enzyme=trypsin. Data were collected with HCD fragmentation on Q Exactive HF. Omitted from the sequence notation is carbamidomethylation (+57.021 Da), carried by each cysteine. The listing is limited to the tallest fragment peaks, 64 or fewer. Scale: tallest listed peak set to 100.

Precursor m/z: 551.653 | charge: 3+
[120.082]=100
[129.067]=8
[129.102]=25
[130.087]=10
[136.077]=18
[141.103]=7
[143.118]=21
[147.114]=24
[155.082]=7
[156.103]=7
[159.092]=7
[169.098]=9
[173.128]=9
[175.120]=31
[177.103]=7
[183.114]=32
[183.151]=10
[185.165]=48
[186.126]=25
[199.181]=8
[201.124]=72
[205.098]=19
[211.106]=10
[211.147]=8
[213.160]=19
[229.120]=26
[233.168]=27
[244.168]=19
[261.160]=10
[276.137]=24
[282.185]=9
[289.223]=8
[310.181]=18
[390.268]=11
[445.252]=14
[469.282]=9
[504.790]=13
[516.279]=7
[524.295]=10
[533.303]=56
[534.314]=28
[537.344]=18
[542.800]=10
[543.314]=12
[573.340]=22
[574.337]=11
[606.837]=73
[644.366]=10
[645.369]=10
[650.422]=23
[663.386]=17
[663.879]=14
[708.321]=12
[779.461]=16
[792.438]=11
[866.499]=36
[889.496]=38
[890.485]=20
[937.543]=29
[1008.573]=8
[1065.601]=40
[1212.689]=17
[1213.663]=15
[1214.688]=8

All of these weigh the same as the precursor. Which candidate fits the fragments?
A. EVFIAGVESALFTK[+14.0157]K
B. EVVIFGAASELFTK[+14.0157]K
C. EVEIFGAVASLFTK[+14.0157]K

The answer is B. The b and y ions that match come to 7 for A, 16 for B and 6 for C.

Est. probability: 90%
Labelled peaks: 120.08 (immonium F), 606.84 (y11++), 201.12 (a2), 533.30 (y10++), 185.17 (VI-CO internal), 1065.60 (y10), 866.50 (y7), 937.54 (y8), 233.17 (IF-CO internal), 229.12 (b2), 129.10 (y1-H2O), 276.14 (FGA internal), 147.11 (y1), 650.42 (y5), 213.16 (VI internal), 244.17 (TK[+14.0157] internal), 205.10 (FG internal), 537.34 (y4), 310.18 (b3-H2O), 663.39 (y12++), 779.46 (y6), 504.79 (y9++), 390.27 (y3), 524.30 (y10-H2O++), 261.16 (IF internal), 211.11 (b2-H2O), 645.37 (b6), 130.09 (y1-NH3), 1008.57 (y9), 289.22 (y2), 129.07 (GA internal), 177.10 (FG-CO internal)